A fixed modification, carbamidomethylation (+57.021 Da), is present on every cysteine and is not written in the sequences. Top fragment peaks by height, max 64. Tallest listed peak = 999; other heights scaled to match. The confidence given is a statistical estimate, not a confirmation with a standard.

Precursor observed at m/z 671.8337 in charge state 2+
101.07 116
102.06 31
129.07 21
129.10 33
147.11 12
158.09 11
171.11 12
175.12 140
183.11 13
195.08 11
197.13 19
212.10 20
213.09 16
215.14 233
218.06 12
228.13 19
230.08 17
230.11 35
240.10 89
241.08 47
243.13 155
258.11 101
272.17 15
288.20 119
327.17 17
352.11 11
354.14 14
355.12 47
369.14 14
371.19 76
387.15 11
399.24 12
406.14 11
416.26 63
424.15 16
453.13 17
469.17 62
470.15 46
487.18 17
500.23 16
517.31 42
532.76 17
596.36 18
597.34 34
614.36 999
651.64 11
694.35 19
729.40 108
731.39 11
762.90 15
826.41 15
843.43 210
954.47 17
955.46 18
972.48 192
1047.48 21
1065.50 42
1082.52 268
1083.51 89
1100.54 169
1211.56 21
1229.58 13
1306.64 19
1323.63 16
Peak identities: 101.07 [Imm-Q] | 102.06 [Imm-E] | 158.09 [y1-NH3+] | 175.12 [y1+] | 212.10 [internal TQ-H2O] | 213.09 [internal DP] | 215.14 [a2+] | 230.08 [internal ND] | 230.11 [internal TQ] | 240.10 [internal EQ-H2O] | 243.13 [b2+] | 258.11 [internal EQ] | 288.20 [y2+] | 327.17 [internal PTQ] | 369.14 [internal EQE-H2O] | 371.19 [b3+] | 387.15 [internal EQE] | 399.24 [y3-NH3+] | 416.26 [y3+] | 487.18 [internal QEND] | 517.31 [y4+] | 596.36 [y5-H2O+] | 597.34 [y5-NH3+] | 614.36 [y5+] | 729.40 [y6+] | 826.41 [y7-NH3+] | 843.43 [y7+] | 954.47 [y8-H2O+] | 955.46 [y8-H2O+ M+1] | 972.48 [y8+] | 1082.52 [y9-H2O+] | 1083.51 [y9-NH3+] | 1100.54 [y9+] | 1211.56 [y10-H2O+] | 1229.58 [y10+]
Possible identities:
  LEQENDPTQLR	0.99
PTMs: none; Precursor error: +0.3 ppm; Intensity explained: 85%; From protein: Biotin carboxylase (SMACR_09567, A0A8S8ZG96); Protein positions: 686-696; Taxon: Sordaria macrospora; Specificity: one end was not made by the enzyme; Order taken from the database: none

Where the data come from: Sample: Sordaria macrospora. The sample: material: mycelium; medium: Sordaria Westergaard's medium with 50 nM biotin and 40 mg/L arginine; time: 4 days growth; treatment: biotin boost 10 µM, 30 min; extract: biotin affinity purification (Strep-Tactin). Proteins were subjected to digestion with trypsin. Mass spectrometer: Q Exactive HF. Charge deconvolution was applied to those fragments whose charge was readable.